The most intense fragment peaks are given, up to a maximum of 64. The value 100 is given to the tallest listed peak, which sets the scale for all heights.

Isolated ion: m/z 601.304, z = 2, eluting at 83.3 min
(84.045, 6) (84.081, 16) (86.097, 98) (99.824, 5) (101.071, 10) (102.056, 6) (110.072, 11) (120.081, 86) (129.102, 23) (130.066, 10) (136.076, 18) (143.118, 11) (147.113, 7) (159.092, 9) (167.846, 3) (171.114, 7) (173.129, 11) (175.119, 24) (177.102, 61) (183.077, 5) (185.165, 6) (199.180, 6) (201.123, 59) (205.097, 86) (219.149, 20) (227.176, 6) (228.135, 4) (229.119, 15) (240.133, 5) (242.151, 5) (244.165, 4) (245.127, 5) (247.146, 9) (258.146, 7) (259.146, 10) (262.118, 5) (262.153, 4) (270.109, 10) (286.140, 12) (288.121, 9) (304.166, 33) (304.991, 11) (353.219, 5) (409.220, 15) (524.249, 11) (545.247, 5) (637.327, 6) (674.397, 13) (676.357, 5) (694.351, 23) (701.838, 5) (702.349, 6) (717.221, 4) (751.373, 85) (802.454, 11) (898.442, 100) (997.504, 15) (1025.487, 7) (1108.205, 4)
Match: GFVFGGLDFSR
Confidence: 99%
Modified residues: none; Elemental formula: C57H80N14O15; Theoretical neutral mass: 1200.5928 Da; Cleavages seen: 9 of 10; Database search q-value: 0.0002; Residues the ladder does not order: G1-F2
Assignments:
(84.045, 6)[n/a] (84.081, 16)[n/a] (86.097, 98)[imm. L/I] (99.824, 5)[n/a] (101.071, 10)[n/a] (102.056, 6)[n/a] (110.072, 11)[n/a] (120.081, 86)[imm. F] (129.102, 23)[n/a] (130.066, 10)[n/a] (136.076, 18)[n/a] (143.118, 11)[int(GL-CO)] (147.113, 7)[n/a] (159.092, 9)[n/a] (167.846, 3)[n/a] (171.114, 7)[int(GL)] (173.129, 11)[n/a] (175.119, 24)[y1] (177.102, 61)[a2] (183.077, 5)[n/a] (185.165, 6)[n/a] (199.180, 6)[n/a] (201.123, 59)[int(LD-CO)] (205.097, 86)[b2] (219.149, 20)[int(FV-CO)] (227.176, 6)[n/a] (228.135, 4)[int(GGL)] (229.119, 15)[int(LD)] (240.133, 5)[n/a] (242.151, 5)[n/a] (244.165, 4)[n/a] (245.127, 5)[y2-NH3] (247.146, 9)[int(FV)] (258.146, 7)[n/a] (259.146, 10)[n/a] (262.118, 5)[int(FGG)] (262.153, 4)[y2] (270.109, 10)[n/a] (286.140, 12)[int(GLD)] (288.121, 9)[n/a] (304.166, 33)[b3] (304.991, 11)[n/a] (353.219, 5)[n/a] (409.220, 15)[y3] (524.249, 11)[y4] (545.247, 5)[n/a] (637.327, 6)[y5] (674.397, 13)[n/a] (676.357, 5)[n/a] (694.351, 23)[y6] (701.838, 5)[n/a] (702.349, 6)[n/a] (717.221, 4)[n/a] (751.373, 85)[y7] (802.454, 11)[n/a] (898.442, 100)[y8] (997.504, 15)[y9] (1025.487, 7)[n/a] (1108.205, 4)[n/a]

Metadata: Cleavage enzyme: trypsin. MS2 spectra: HCD, acquired on Q Exactive HF-X.